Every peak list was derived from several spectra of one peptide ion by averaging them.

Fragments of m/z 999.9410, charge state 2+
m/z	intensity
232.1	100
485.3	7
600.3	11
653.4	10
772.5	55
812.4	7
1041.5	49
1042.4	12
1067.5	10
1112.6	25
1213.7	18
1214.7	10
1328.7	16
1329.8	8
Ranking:
1) [Acetyl]-GLAGDGSADTAHLSNNEN[Deamidated]GR - good, 90%
Chemical formula: C78H123N27O35
Annotated peaks: y2 (232.1) | a6 (485.3) | b7 (600.3) | b8-H2O (653.4) | y15^2 (772.5) | y9 (1041.5) | y9 M+1 (1042.4) | a12 (1067.5) | y10 (1112.6) | y11 (1213.7) | y11 M+1 (1214.7) | y12 (1328.7) | y12 M+1 (1329.8)

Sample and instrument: The material is from Zea mays. Fragmentation by HCD. Fragment masses are of low resolution, good to about 0.5 m/z.